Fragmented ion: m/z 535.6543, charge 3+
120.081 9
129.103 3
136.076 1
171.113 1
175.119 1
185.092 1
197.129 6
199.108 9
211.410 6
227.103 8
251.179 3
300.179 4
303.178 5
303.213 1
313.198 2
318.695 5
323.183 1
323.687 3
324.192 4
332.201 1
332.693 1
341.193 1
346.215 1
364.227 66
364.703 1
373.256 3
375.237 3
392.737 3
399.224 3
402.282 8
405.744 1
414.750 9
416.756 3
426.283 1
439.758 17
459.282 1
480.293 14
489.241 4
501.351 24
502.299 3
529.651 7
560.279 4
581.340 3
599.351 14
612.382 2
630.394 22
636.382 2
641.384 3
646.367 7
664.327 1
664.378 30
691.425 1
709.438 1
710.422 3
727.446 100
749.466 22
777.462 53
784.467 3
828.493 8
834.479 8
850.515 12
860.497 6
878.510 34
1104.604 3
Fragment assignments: 303.213 [y2 +RK]; 402.282 [y3 +V]; 501.351 [y4 +V]; 251.179 [y4++]; 630.394 [y5 +E]; 727.446 [y6 +P]; 364.227 [y6++]; 828.493 [y7 +T]; 414.750 [y7++]; 641.384 [y11++]; 324.192 [b3 +[Gln->pyro-Glu]-QIV]; 480.293 [b4 +R]; 664.378 [b6 +PS]; 332.693 [b6++]; 777.462 [b7 +I]; 878.510 [b8 +T]; 439.758 [b8++]; 1104.604 [b10 +PE]; 129.103 [y1-H2O]; 612.382 [y5-H2O]; 709.438 [y6-H2O]; 710.422 [y6-NH3]; 405.744 [y7-H2O++]; 646.367 [b6-H2O]; 323.687 [b6-H2O++]; 860.497 [b8-H2O]; 197.129 [a2]; 636.382 [a6]; 749.466 [a7]; 850.515 [a8]; 529.651 [precursor-H2O+++]; 171.113 [TP-CO internal]; 185.092 [PS internal]; 199.108 [TP internal]; 227.103 [PE internal]; 323.183 [RPS-H2O internal]; 341.193 [RPS internal]; 399.224 [PSIT internal]; 581.340 [PEVVR internal]
Putative peptide: [Gln->pyro-Glu]-QIVRPSITPEVVRK [firm, 99%]
Modified residues: cyclisation to pyroglutamate on the N-terminus | Molecular formula: C72H125N21O20 | Bond coverage: 9 of 13 | From protein: Acetolactate synthase (ilvB, P73918) | Residues: 130-143 | Observed mass: 1603.941 Da | Stretches of unproven order: Q1-V3, P5-S6, R13-K14

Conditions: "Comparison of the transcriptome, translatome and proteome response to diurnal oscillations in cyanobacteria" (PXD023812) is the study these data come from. The sample originates from Synechocystis sp. PCC 6803 substr. GT-I. Recorded for this sample: strain: PCC 6803 substrain GT-I; material: cells; medium: BG-11; setting: turbidostat photobioreactor, artificial day-night light regime, 7% CO2. The protease here was trypsin. Spectra were acquired by HCD fragmentation; the instrument was Q Exactive HF.